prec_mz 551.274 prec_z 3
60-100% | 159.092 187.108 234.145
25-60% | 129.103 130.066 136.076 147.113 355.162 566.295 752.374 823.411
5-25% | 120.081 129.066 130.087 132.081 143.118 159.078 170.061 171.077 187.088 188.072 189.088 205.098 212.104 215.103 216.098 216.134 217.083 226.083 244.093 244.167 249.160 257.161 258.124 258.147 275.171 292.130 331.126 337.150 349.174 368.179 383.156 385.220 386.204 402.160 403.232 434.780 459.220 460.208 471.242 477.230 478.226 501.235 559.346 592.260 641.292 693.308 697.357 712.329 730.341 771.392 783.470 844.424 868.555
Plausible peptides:
1. ASQDVGTAVAWYQQK (99%)
Monoisotopic mass: 1650.8002 Da | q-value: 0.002 | Observed mass: 1650.800 Da | Order not fixed by the main ion series: A1-S2, Q3-D4, G6-A8
Interpreted peaks:
129.103  y1-H2O
130.087  y1-NH3
136.076  Y immonium
147.113  y1
159.078  b2
159.092  W immonium
257.161  y2-H2O
258.147  y2-NH3
275.171  y2
331.126  int. SQD
368.179  y5-NH3^2
385.220  y3-H2O
386.204  y3-NH3
402.160  b4
403.232  y3
501.235  b5
566.295  y4
641.292  b7-H2O
712.329  b8-H2O
730.341  b8
752.374  y5
823.411  y6

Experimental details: The sample was digested using trypsin. Measured on Q Exactive HF (HCD).